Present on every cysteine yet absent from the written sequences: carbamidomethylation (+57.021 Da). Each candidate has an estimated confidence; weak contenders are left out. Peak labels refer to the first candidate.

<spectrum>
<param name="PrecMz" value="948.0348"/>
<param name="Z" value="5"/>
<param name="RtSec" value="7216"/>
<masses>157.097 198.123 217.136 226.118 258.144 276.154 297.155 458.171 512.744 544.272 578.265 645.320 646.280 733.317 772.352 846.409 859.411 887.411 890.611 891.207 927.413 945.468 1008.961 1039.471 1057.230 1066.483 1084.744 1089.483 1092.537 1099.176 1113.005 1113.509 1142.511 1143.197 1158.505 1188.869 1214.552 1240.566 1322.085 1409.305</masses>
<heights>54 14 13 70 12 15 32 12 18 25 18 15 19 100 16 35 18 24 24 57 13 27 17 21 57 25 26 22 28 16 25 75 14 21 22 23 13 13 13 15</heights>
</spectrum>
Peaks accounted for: y6 733.317, b1 157.097, y7 846.409, internal PQA 297.155, y9 1092.537, y8 945.468, y38⁵⁺ 890.611, y18²⁺ 1089.483, b18-NH3²⁺ 1039.471, internal PQASFD 646.280, y13²⁺ 772.352, y2 276.154, y29³⁺ 1142.511, y20²⁺ 1214.552, y2-H2O 258.144, internal PCAE 458.171
What it could be:
1) [+43.0058]-IMPQASFDQLHMVSETVHDVLHACCKDEQGHFVLPCAEEK (0.35)
Neutral mass: 4735.138 Da

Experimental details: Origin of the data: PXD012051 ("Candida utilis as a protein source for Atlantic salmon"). Species: Salmo salar. Atlantic salmon were fed a fishmeal control diet or diets with soybean meal and/or Candida utilis yeast to study distal intestine responses and plasma proteome changes. Plasma from four fish per diet (fishmeal, soybean meal, soybean meal plus 200 g/kg C. utilis, fishmeal plus 200 g/kg C. utilis) was sampled after 30 days of feeding and analysed by label-free proteomics. Proteolysis: trypsin. Run on Q Exactive.